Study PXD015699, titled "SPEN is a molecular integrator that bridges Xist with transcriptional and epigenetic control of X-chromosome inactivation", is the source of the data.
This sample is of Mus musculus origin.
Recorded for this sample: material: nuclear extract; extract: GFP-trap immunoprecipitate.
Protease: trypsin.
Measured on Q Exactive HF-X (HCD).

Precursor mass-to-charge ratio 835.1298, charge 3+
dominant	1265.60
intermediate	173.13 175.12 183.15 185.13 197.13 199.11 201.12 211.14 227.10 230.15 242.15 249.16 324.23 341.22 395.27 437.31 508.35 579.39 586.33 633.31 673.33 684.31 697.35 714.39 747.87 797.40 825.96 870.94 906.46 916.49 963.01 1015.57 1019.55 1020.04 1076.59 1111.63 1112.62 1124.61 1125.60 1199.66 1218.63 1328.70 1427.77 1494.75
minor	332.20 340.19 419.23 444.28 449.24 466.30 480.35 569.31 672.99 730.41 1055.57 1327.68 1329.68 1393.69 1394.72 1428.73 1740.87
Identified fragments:
1265.60	y12
185.13	b2
906.46	y17^2
324.23	internal-PLL
963.01	y18^2
1019.55	y19^2
870.94	y16^2
1124.61	y21^2
175.12	y1
508.35	internal-PLLLA
697.35	y13^2
242.15	internal-GAL
1494.75	y14
797.40	y15^2
437.31	internal-PLLL
395.27	internal-LAPL
633.31	y12^2
684.31	y6
747.87	y14^2
579.39	b6
1393.69	y13
419.23	internal-AFVT
332.20	internal-LAF
466.30	b5
1740.87	y16
Plausible peptides:
#1 ALAPLLLAFVTKPNGALETCSFAR, 99%
Mods: none; Elemental formula: C115H187N29O31S; Calculated mass: 2502.3669 Da; Matched intensity: 46%; Source protein: Ran GTPase-activating protein 1 (Rangap1, P46061); Taxon: Mus musculus; Order not fixed by the main ion series: A1-L2, P4-L5, P13-E18, T19-A23